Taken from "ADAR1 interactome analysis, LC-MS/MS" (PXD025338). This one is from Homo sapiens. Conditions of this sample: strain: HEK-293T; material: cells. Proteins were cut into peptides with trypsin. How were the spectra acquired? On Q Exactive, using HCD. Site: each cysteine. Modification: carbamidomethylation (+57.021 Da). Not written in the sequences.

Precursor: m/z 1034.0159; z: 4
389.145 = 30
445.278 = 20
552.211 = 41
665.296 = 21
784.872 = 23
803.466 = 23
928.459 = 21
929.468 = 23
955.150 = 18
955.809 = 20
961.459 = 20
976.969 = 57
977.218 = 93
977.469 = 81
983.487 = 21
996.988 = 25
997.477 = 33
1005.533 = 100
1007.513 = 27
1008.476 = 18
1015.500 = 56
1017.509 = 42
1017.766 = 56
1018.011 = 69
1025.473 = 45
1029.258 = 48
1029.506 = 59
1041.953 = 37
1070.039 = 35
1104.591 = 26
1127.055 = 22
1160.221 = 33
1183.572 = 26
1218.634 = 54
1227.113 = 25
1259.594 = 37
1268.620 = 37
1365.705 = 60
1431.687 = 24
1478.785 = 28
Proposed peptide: LIKNNASTDYDLSDKSINPLGGFVHYGEVTNDFVM[Oxidation]LK as its M+2 isotope
How sure: 70%
Alternative assignments: LIKN[Deamidated]NASTDYDLSDKSINPLGGFVHYGEVTNDFVM[Oxidation]LK as its M+1 isotope, probability 10%; LIKNN[Deamidated]ASTDYDLSDKSINPLGGFVHYGEVTNDFVM[Oxidation]LK as its M+1 isotope, probability 10%
Taxon: Homo sapiens
Precursor neutral mass: 4132.034 Da (M+2 peak)
Peak annotations (best match): 784.872 -> y13(2+) | 928.459 -> y25(3+) | 955.150 -> b26(3+) | 976.969 -> y35(4+) | 977.218 -> y35(4+) iso1 | 977.469 -> y35(4+) iso2 | 983.487 -> y8 | 996.988 -> b18(2+) | 1029.258 -> precursor-17(4+) | 1029.506 -> precursor-17(4+) iso1 | 1070.039 -> y19(2+) | 1127.055 -> y20(2+) | 1160.221 -> b32(3+) | 1183.572 -> y32(3+) | 1227.113 -> y22(2+) | 1259.594 -> y34(3+) | 1268.620 -> y11 | 1431.687 -> y12